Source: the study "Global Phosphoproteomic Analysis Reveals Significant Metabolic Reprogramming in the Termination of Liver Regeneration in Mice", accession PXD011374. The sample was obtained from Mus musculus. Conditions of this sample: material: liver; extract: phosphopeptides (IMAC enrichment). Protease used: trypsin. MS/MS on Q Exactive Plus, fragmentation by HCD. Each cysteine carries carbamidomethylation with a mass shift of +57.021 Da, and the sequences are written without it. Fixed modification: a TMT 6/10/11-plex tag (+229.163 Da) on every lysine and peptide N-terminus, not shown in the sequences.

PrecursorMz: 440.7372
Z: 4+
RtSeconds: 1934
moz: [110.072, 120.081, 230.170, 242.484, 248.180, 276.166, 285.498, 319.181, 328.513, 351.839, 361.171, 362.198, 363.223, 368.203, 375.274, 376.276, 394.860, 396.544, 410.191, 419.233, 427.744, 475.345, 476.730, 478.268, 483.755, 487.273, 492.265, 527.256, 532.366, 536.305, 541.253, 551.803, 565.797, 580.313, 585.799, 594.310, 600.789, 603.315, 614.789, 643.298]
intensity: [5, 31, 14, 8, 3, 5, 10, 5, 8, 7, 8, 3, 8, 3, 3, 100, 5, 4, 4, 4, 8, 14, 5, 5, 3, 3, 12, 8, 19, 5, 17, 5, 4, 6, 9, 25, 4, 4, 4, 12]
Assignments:
376.276,y1
120.081,imm F
594.310,b8-H3PO4²⁺
532.366,y3
541.253,b6²⁺
230.170,whole tag
475.345,y2
492.265,b6-H3PO4²⁺
643.298,b8²⁺
361.171,b6³⁺
363.223,b4-H3PO4²⁺
427.744,b5-H3PO4²⁺
476.730,b5²⁺
614.789,b7²⁺
565.797,b7-H3PO4²⁺
410.191,b7³⁺
Sequence: RRNS(+79.97)EEFGVK
Assignment confidence: secure, 99%
PTMs: phosphorylation on S4 | Formula: C67[13C]8H125N20[15N]2O24P | Precursor mass error: +0.7 ppm | Intensity explained: 70% | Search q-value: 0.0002 | Observed mass: 1758.920 Da | Residues the ladder does not order: R1-E5